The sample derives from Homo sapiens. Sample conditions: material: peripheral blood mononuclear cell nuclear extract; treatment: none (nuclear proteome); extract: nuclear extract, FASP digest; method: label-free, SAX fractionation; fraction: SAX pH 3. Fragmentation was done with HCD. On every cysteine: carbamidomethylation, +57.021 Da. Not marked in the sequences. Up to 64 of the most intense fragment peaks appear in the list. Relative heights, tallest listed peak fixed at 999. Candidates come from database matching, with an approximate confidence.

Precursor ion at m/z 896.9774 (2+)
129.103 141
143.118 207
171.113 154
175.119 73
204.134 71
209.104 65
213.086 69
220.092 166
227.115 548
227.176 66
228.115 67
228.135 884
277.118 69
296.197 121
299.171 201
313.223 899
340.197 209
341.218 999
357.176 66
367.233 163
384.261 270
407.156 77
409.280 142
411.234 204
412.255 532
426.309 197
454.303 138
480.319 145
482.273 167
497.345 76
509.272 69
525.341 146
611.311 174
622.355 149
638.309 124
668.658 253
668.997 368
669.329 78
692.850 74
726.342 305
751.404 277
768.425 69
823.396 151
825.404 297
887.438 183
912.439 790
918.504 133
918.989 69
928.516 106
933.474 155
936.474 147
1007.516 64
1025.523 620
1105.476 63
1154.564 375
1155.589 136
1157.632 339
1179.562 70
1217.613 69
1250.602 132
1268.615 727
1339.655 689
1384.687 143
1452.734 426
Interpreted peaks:
143.118 a2
171.113 b2
209.104 y2-H2O
227.115 y2
227.176 internal-IL
228.135 b3
299.171 internal-LAN
313.223 a4
340.197 y3
341.218 b4
357.176 internal-NEL
411.234 y4
412.255 internal-ILAN
426.309 a5
454.303 b5
482.273 y5
497.345 a6
525.341 b6
611.311 y6
622.355 b7-NH3
726.342 y7
751.404 b8-NH3
768.425 b8
825.404 y8
912.439 y9
1007.516 y10-H2O
1025.523 y10
1154.564 y11
1250.602 y12-H2O
1268.615 y12
1339.655 y13
1452.734 y14
Putative peptide: IGGILANELSVDEAALHA
Probability: 99%
PTMs: none; Share of listed intensity explained: 72%; Precursor neutral mass: 1791.940 Da